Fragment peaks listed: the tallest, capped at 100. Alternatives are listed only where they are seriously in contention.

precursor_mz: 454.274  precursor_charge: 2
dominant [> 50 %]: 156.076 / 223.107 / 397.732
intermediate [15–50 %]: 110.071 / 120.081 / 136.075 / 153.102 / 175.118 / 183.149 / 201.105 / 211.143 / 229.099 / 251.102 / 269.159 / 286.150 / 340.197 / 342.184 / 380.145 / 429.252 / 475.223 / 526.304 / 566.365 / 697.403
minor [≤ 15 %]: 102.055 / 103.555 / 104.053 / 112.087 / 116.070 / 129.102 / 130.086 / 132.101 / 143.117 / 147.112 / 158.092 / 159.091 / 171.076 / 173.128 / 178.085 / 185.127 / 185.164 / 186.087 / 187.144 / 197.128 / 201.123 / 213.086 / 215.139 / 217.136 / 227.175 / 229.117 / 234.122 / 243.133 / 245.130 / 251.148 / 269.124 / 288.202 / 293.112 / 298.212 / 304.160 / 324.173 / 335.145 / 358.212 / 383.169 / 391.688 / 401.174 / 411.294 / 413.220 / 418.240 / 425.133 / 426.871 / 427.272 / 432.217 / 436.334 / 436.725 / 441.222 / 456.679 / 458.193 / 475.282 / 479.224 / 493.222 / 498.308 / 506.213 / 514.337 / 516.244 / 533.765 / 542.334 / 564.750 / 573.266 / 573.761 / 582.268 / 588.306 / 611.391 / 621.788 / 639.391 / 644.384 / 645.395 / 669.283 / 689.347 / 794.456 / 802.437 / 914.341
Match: LPMILALH, probability 99%
Chemical formula: C43H74N10O9S; Theoretical neutral mass: 906.5361 Da; Observed mass: 906.533 Da; Peptide ends: one end was not made by the enzyme; Residues the ladder does not order: none
Annotated peaks:
ion	m/z
y1	156.076
y2	269.159
y3	340.197
y5	566.365
y6	697.403
y7	794.456
y7^2	397.732
b2	211.143
b3	342.184
b6	639.391
y2-H2O	251.148
b3-H2O	324.173
a2	183.149
a6	611.391
int(ILA)	298.212
int(MIL)	358.212
int(ILAL)	411.294
int(MILA)	429.252
int(PMILA)	526.304
imm M	104.053
imm H	110.071

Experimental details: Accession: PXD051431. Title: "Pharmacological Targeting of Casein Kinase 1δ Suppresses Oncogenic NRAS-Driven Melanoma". The sample comes from Homo sapiens. Proteolysis was carried out with trypsin. Spectra were recorded on Q Exactive using HCD fragmentation.